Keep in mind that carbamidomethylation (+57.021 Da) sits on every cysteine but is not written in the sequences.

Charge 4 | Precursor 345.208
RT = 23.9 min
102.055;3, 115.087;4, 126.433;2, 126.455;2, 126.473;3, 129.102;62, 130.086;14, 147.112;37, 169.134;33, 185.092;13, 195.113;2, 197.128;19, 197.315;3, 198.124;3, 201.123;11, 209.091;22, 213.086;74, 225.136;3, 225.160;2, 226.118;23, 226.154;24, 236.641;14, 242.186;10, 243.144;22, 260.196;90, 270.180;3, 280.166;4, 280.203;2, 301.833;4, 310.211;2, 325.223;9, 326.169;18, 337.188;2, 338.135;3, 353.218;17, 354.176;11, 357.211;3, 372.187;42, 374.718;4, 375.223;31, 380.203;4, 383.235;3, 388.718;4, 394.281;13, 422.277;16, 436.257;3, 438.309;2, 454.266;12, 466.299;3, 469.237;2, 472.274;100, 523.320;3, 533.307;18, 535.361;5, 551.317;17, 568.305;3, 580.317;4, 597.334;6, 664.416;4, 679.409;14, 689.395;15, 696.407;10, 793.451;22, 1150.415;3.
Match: NKEPKPVLPDLK
Confidence: very strong
PTMs: none
Bond coverage: 9 of 11
Taxon: Sordaria macrospora
Neutral mass: 1376.803 Da
Order not fixed by the main ion series: N1-K2, P6-V7
Labelled peaks: 102.06 imm. E, 129.10 y1-18, 130.09 y1-17, 147.11 y1, 169.13 internal PV-28, 185.09 internal PD-28, 197.13 internal PV, 213.09 internal PD, 225.14 b2-18, 226.12 b2-17, 226.15 internal PK, 236.64 y4^2+, 242.19 y2-18, 243.14 b2, 260.20 y2, 310.21 internal PVL, 325.22 internal KPV, 326.17 internal LPD, 354.18 b3-18, 357.21 y3-18, 372.19 b3, 375.22 y3, 388.72 b7-17^2+, 422.28 internal PKPV, 438.31 internal KPVL, 454.27 y4-18, 469.24 b4, 472.27 y4, 535.36 internal PKPVL, 597.33 b5, 793.45 b7

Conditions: The biological material was derived from Sordaria macrospora. Conditions of this sample: strain: R19027 (wild type); genotype: wild type; genome: PRJNA391581; material: mycelium; time: 7 days; medium: BMM liquid medium; method: trypsin digestion, pH 8. Protein cleavage by trypsin.